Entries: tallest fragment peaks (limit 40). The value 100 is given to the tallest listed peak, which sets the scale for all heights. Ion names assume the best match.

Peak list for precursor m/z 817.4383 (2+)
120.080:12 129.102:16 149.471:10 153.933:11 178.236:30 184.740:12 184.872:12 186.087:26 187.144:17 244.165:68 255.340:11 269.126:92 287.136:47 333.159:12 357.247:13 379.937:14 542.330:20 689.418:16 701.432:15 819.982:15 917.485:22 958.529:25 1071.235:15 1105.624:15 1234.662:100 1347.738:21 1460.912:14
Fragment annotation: immonium F at 120.080, y1-H2O at 129.102, b2 at 186.087, y2 at 244.165, b3-H2O at 269.126, b3 at 287.136, y3 at 357.247, y5 at 542.330, y8 at 917.485, y11 at 1234.662, y12 at 1347.738
Putative peptide: NATIGFINNFGQIPK (0.99)
Mods: none
Monoisotopic mass: 1632.8624 Da
Bonds covered: 7 of 14
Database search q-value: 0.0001
Observed mass: 1632.862 Da
Stretches of unproven order: N1-A2, G5-I7, N8-F10, G11-Q12, P14-K15

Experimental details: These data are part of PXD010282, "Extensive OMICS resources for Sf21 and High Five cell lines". Species in the dataset: Spodoptera frugiperda and Trichoplusia ni. Conditions of this sample: strain: High Five; material: cells; extract: tryptic peptides, high pH reversed-phase prefractionated; method: MaxQuant Andromeda peak list, HCD FTMS. Cleaved with trypsin. Processing: isotope clusters collapsed and converted to charge 1; other peaks left as measured.